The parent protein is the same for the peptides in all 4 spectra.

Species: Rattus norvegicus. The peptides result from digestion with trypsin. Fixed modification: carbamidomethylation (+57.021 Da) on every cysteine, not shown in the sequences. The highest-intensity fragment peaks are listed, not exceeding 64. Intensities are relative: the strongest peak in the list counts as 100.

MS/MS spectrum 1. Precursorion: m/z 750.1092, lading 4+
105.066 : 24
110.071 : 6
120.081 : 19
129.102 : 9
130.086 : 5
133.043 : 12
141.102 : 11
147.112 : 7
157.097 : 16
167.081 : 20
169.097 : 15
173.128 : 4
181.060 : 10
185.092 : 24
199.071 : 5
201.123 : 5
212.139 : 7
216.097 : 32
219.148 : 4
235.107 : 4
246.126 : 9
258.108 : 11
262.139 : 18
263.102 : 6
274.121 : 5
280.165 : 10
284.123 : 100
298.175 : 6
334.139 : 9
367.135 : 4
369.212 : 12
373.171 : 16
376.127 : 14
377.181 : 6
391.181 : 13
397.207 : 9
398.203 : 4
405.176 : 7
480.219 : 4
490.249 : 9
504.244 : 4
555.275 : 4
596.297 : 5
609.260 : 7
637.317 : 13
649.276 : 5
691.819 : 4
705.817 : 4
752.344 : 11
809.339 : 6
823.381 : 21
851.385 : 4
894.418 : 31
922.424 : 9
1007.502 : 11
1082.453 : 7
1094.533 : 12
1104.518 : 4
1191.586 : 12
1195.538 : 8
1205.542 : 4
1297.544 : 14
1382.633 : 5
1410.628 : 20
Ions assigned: 147.112 [y1 +K], 262.139 [y2 +D], 391.181 [y3 +E], 490.249 [y4 +V], 637.317 [y5 +F], 752.344 [y6 +D], 823.381 [y7 +A], 894.418 [y8 +A], 1007.502 [y9 +I], 1094.533 [y10 +S], 1191.586 [y11 +P], 596.297 [y11++], 216.097 [b2 +SQ], 376.127 [b3 +C], 1297.544 [b11], 649.276 [b11++], 1410.628 [b12 +I], 705.817 [b12++], 129.102 [y1-H2O], 130.086 [y1-NH3], 373.171 [y3-H2O], 199.071 [b2-NH3], 1382.633 [a12], 141.102 [PA-CO internal], 157.097 [PS-CO internal], 167.081 [PS-H2O internal], 169.097 [PA internal], 173.128 [SI-CO internal], 185.092 [PS internal], 201.123 [SI internal], 235.107 [DF-CO internal], 246.126 [CL-CO internal], 258.108 [AAD internal], 263.102 [DF internal], 274.121 [CL internal], 280.165 [LPS-H2O internal], 284.123 [PAD internal], 298.175 [LPS internal], 334.139 [ADF internal], 367.135 [HDN internal], 369.212 [PSIA internal], 397.207 [IPAD internal], 405.176 [AADF internal], 480.219 [HDNI internal], 555.275 [PSIAAD internal], 110.071 [H immonium], 120.081 [F immonium], 133.043 [C(cam) immonium]
Putative IDs:
#1 SQCLAEIEHDNIPADLPSIAADFVEDK, very strong

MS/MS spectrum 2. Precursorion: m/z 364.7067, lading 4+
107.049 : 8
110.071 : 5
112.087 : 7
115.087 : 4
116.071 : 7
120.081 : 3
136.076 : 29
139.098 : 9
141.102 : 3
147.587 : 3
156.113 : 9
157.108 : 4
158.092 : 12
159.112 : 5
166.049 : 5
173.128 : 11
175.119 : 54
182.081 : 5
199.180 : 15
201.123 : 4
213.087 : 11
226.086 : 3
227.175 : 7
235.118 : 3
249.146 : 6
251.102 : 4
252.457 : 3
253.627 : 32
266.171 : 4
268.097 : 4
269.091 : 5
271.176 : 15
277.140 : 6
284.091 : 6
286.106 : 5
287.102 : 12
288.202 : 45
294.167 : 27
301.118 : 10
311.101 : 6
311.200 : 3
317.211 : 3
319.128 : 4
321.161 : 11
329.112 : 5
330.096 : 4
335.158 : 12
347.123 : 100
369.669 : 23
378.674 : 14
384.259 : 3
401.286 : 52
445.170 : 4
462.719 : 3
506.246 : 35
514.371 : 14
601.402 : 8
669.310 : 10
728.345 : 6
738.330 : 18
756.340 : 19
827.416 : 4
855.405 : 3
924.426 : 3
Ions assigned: 175.119 [y1 +R], 288.202 [y2 +L], 401.286 [y3 +L], 514.371 [y4 +L], 601.402 [y5 +S], 294.167 [b2 +RH], 147.587 [b2++], 506.246 [b4 +PD], 253.627 [b4++], 669.310 [b5 +Y], 335.158 [b5++], 756.340 [b6 +S], 378.674 [b6++], 855.405 [b7 +V], 157.108 [y1-H2O], 158.092 [y1-NH3], 271.176 [y2-NH3], 384.259 [y3-NH3], 277.140 [b2-NH3], 738.330 [b6-H2O], 369.669 [b6-H2O++], 924.426 [b8-H2O], 462.719 [b8-H2O++], 266.171 [a2], 728.345 [a6], 827.416 [a7], 173.128 [SL-CO internal], 199.180 [LL-CO internal], 201.123 [SL internal], 213.087 [PD internal], 227.175 [LL internal], 235.118 [HP internal], 251.102 [YS internal], 110.071 [H immonium], 112.087 [R-NH3 immonium], 136.076 [Y immonium]
Putative IDs:
#1 RHPDYSVSLLLR, very strong

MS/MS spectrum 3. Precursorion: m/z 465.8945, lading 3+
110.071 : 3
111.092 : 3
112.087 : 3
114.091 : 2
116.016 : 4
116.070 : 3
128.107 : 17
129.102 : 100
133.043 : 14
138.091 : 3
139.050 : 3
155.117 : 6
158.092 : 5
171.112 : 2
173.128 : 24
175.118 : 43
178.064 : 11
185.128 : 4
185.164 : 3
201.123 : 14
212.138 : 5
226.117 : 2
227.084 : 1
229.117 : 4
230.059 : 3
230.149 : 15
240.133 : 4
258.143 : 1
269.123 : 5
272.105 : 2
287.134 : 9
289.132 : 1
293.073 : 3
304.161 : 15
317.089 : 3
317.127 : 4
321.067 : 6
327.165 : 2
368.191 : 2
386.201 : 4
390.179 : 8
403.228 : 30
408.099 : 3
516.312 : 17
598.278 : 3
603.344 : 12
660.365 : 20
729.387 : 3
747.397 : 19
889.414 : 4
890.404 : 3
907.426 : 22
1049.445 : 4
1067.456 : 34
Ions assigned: 175.118 [y1 +R], 304.161 [y2 +E], 403.228 [y3 +V], 516.312 [y4 +L], 603.344 [y5 +S], 660.365 [y6 +G], 747.397 [y7 +S], 907.426 [y8 +C], 1067.456 [y9 +C], 598.278 [y10++ +K], 201.123 [b2 +VT], 158.092 [y1-NH3], 287.134 [y2-NH3], 386.201 [y3-NH3], 729.387 [y7-H2O], 889.414 [y8-H2O], 890.404 [y8-NH3], 1049.445 [y9-H2O], 173.128 [a2], 212.138 [TK-H2O internal], 229.117 [VE internal], 230.149 [TK internal], 240.133 [GSL-H2O internal], 258.143 [GSL internal], 289.132 [KC internal], 293.073 [CC-CO internal], 321.067 [CC internal], 390.179 [TKC internal], 408.099 [CCS internal], 112.087 [R-NH3 immonium], 133.043 [C(cam) immonium]
Putative IDs:
#1 VTKCCSGSLVER, very strong

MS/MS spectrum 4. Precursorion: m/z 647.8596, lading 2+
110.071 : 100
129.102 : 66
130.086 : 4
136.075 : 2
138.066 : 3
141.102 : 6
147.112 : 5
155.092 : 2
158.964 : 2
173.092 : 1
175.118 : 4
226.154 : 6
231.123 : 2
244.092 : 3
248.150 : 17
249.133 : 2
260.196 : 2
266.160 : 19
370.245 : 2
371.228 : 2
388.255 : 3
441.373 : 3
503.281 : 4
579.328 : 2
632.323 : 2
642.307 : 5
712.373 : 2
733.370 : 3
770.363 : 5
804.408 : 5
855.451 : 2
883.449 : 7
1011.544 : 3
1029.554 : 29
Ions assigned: 147.112 [y1 +K], 260.196 [y2 +L], 388.255 [y3 +Q], 503.281 [y4 +D], 632.323 [y5 +E], 733.370 [y6 +T], 804.408 [y7 +A], 1029.554 [y9 +PK], 579.328 [y10++ +K], 266.160 [b2 +HK], 129.102 [y1-H2O], 130.086 [y1-NH3], 370.245 [y3-H2O], 371.228 [y3-NH3], 1011.544 [y9-H2O], 248.150 [b2-H2O], 249.133 [b2-NH3], 173.092 [AT internal], 226.154 [KP internal], 244.092 [DQ internal], 642.307 [PKATED internal], 110.071 [H immonium]
Putative IDs:
#1 HKPKATEDQLK, very strong

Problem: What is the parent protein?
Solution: Albumin (Alb, P02770).

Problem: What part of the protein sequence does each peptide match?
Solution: SQCLAEIEHDNIPADLPSIAADFVEDK (311-337), RHPDYSVSLLLR (361-372), VTKCCSGSLVER (497-508), HKPKATEDQLK (559-569).

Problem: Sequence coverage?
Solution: Coverage by residue: 62 of 608 (10%).